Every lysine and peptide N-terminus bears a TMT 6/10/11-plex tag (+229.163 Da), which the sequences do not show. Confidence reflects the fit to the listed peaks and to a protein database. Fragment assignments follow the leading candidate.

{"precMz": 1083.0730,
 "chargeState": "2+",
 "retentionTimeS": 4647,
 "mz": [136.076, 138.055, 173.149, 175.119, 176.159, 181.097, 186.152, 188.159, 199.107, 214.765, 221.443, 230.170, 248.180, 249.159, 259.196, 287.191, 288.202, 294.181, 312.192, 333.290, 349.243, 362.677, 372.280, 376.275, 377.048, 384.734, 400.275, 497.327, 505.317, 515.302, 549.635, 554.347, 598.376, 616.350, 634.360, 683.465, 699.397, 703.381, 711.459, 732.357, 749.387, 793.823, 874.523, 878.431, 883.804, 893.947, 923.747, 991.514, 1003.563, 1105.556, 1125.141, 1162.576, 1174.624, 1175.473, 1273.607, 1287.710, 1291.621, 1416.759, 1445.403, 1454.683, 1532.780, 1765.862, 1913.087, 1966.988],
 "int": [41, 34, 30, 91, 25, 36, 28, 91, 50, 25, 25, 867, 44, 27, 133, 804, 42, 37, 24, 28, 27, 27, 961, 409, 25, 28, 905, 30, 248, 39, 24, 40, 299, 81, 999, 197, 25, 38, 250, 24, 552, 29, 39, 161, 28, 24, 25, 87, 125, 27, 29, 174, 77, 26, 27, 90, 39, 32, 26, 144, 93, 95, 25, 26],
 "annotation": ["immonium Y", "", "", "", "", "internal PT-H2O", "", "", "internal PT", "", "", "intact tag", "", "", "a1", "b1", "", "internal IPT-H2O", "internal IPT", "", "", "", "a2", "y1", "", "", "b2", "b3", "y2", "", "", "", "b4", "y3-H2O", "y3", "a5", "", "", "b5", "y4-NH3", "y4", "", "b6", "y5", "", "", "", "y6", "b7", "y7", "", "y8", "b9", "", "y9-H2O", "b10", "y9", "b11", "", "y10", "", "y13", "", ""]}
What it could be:
#1 GIPTIYEGNLEDEEK: very high
PTMs: only the fixed ones | Precursor error: +0.4 ppm | Intensity explained: 88% | Protein match: Hulk, isoform F (hlk, E1JGY6)

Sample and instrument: Sampled organism(s): Drosophila melanogaster. The sample was digested using trypsin. Spectra were recorded on Orbitrap Fusion using HCD fragmentation.